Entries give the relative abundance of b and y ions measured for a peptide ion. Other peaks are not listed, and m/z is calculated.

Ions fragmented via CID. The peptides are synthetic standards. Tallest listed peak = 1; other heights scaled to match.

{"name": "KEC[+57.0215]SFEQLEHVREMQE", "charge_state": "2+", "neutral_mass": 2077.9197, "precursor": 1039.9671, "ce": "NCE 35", "masses": [407.159, 418.175, 505.208, 511.734, 529.240, 536.202, 649.812, 652.276, 692.303, 694.319, 714.333, 772.370, 781.319, 787.867, 791.372, 831.383, 836.891, 902.411, 909.377, 911.398, 928.431, 966.441, 975.920, 1022.461, 1057.473, 1151.504, 1170.557, 1288.563, 1298.616, 1387.631, 1427.658, 1543.732, 1574.727, 1661.759, 1672.775, 1803.815, 1821.789, 1950.832], "heights": [0.010, 0.020, 0.020, 0.010, 0.020, 0.010, 0.010, 0.050, 0.550, 0.020, 0.020, 0.110, 0.170, 0.040, 0.360, 0.030, 0.140, 0.500, 0.130, 0.420, 0.860, 1.000, 0.640, 0.380, 0.440, 0.250, 0.330, 0.270, 0.280, 0.430, 0.210, 0.050, 0.110, 0.100, 0.040, 0.030, 0.040, 0.020], "label": ["y3", "b3", "b4", "b8++", "y8++", "y4", "y10++", "b5", "y5", "b11++", "y11++", "b12++", "b6", "y12++", "y6", "y13++", "b13++", "b14++", "b7", "y14++", "y7", "b15++", "y15++", "b8", "y8", "b9", "y9", "b10", "y10", "b11", "y11", "b12", "y12", "y13", "b13", "b14", "y14", "y15"]}

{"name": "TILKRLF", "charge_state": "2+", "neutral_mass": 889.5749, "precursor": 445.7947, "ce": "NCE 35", "masses": [166.086, 215.139, 279.170, 306.713, 328.223, 338.729, 363.255, 395.271, 435.271, 563.366, 612.419, 676.450], "heights": [0.010, 0.240, 0.020, 0.010, 0.040, 0.540, 0.060, 0.120, 0.120, 0.310, 0.020, 1.000], "label": ["y1", "b2", "y2", "b5++", "b3", "y5++", "b6++", "y6++", "y3", "y4", "b5", "y5"]}

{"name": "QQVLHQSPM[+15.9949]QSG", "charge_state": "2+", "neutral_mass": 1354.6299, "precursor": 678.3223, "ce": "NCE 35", "masses": [257.124, 291.130, 356.193, 438.165, 459.743, 469.277, 500.729, 533.261, 535.218, 550.264, 597.290, 606.336, 614.293, 622.250, 640.806, 734.394, 750.309, 821.426, 887.368, 1000.452, 1065.515, 1099.520], "heights": [0.037, 0.056, 0.037, 0.056, 0.111, 0.111, 0.056, 0.148, 1.000, 0.093, 0.500, 0.241, 0.259, 0.426, 0.778, 0.148, 0.130, 0.444, 0.333, 0.130, 0.074, 0.130], "label": ["b2", "y3", "b3", "y4", "b8++", "b4", "y9++", "b9++", "y5", "y10++", "b10++", "b5", "y11++", "y6", "b11++", "b6", "y7", "b7", "y8", "y9", "b9", "y10"]}

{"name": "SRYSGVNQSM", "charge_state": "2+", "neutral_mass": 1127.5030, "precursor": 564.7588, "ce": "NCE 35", "masses": [237.090, 244.140, 276.132, 365.149, 382.688, 407.204, 446.717, 479.192, 490.233, 494.236, 521.243, 551.257, 578.260, 635.282, 650.326, 722.314, 764.369, 885.377, 892.427, 979.459], "heights": [0.260, 0.070, 0.010, 0.070, 0.010, 0.080, 0.140, 0.460, 1.000, 0.260, 0.030, 0.230, 0.010, 0.070, 0.790, 0.070, 0.220, 0.090, 0.530, 0.170], "label": ["y2", "b2", "b5++", "y3", "b7++", "b3", "b8++", "y4", "b9++", "b4", "y9++", "b5", "y5", "y6", "b6", "y7", "b7", "y8", "b8", "b9"]}

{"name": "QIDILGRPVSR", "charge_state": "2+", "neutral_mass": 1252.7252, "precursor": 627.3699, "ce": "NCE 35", "masses": [242.150, 262.151, 307.690, 336.201, 357.177, 361.219, 392.743, 398.737, 447.264, 449.285, 458.272, 470.261, 496.798, 506.799, 540.314, 563.341, 583.345, 614.373, 640.366, 671.395, 784.479, 796.468, 897.563, 992.589, 1012.590, 1079.621, 1125.674], "heights": [0.030, 0.040, 0.030, 0.020, 0.040, 0.020, 0.030, 0.020, 0.020, 1.000, 0.220, 0.030, 0.020, 0.130, 0.050, 0.160, 0.130, 0.070, 0.010, 0.040, 0.040, 0.090, 0.030, 0.030, 0.030, 0.110, 0.050], "label": ["b2", "y2", "y5++", "y6++", "b3", "y3", "y7++", "b7++", "b8++", "y8++", "y4", "b4", "b9++", "y9++", "b10++", "y10++", "b5", "y5", "b6", "y6", "y7", "b7", "y8", "b9", "y9", "b10", "y10"]}

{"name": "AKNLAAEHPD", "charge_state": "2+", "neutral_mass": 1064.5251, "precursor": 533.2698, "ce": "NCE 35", "masses": [200.139, 231.098, 285.174, 314.182, 320.140, 349.695, 368.156, 376.682, 418.225, 427.266, 433.704, 466.751, 497.199, 498.303, 568.236, 569.341, 639.273, 698.383, 752.357, 835.442, 866.400, 932.495], "heights": [0.226, 0.403, 0.032, 0.081, 0.032, 0.081, 0.129, 0.032, 0.065, 0.210, 0.097, 0.629, 0.306, 0.323, 0.355, 0.226, 0.629, 0.145, 0.339, 0.807, 1.000, 0.016], "label": ["b2", "y2", "b6++", "b3", "y6++", "b7++", "y3", "y7++", "b8++", "b4", "y8++", "b9++", "y4", "b5", "y5", "b6", "y6", "b7", "y7", "b8", "y8", "b9"]}

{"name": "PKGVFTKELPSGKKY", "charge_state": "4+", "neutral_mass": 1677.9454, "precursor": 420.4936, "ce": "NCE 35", "masses": [182.081, 219.639, 226.155, 227.131, 248.150, 265.160, 283.176, 291.666, 310.176, 340.192, 350.538, 366.550, 379.732, 382.245, 384.220, 395.561, 396.734, 433.243, 438.271, 444.253, 457.266, 461.256, 466.266, 485.273, 495.293, 499.964, 500.795, 525.303, 527.971, 529.313, 549.321, 575.827, 582.325, 592.837, 621.348, 630.361, 649.361, 679.377, 685.396, 698.895, 727.406, 758.456, 792.461, 921.504], "heights": [0.061, 0.037, 0.098, 0.012, 0.037, 0.024, 0.037, 0.012, 0.061, 0.305, 0.024, 0.073, 0.073, 0.122, 0.085, 0.024, 0.183, 0.110, 0.037, 0.110, 0.024, 0.134, 0.049, 1.000, 0.110, 0.451, 0.439, 0.183, 0.805, 0.073, 0.024, 0.195, 0.159, 0.024, 0.012, 0.061, 0.329, 0.171, 0.073, 0.037, 0.098, 0.024, 0.012, 0.024], "label": ["y1", "y3++", "b2", "y6+++", "y4++", "b5++", "b3", "y5++", "y2", "y6++", "y9+++", "b10+++", "b7++", "b4", "y10+++", "b11+++", "y7++", "y11+++", "y3", "b8++", "b13+++", "y8++", "y12+++", "y13+++", "y4", "b14+++", "b9++", "y9++", "y14+++", "b5", "b10++", "y10++", "y5", "b11++", "b12++", "b6", "y11++", "y6", "b13++", "y12++", "y13++", "b7", "y7", "y8"]}